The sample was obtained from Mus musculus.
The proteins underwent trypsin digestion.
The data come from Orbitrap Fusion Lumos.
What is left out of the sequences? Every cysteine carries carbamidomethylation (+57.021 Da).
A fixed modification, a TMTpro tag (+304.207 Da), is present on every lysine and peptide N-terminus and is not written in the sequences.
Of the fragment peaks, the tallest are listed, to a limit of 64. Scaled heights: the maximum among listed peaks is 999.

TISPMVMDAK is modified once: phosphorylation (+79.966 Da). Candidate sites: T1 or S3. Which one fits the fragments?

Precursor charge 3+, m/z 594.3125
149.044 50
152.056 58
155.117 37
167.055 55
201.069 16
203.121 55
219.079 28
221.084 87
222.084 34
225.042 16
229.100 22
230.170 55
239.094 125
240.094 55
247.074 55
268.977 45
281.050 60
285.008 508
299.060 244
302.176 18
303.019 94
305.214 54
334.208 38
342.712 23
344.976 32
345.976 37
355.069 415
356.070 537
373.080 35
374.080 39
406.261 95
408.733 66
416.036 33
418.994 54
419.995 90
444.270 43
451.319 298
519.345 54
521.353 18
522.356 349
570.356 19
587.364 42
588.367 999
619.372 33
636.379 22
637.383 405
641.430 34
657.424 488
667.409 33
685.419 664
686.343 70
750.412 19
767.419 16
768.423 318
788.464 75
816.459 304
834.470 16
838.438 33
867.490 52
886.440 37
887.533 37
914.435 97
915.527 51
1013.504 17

The site that agrees with b1 at 406.261 and b2 at 519.345 is S3 and not T1. S3 is the modified position, so the peptide reads TIS[Phospho]PMVMDAK.

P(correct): 0.99
Fragment ions: 588.37 b3-H3PO4; 685.42 b4-H3PO4; 637.38 y3; 522.36 y2; 768.42 y4; 816.46 b5-H3PO4; 451.32 y1; 914.44 b5; 406.26 b1; 686.34 b3; 247.07 int. MD; 519.35 b2; 305.21 tag ion; 867.49 y5; 915.53 b6-H3PO4; 886.44 a5; 619.37 y3-H2O; 219.08 int. MD-CO; 229.10 int. PM; 750.41 y4-H2O; 1013.50 b6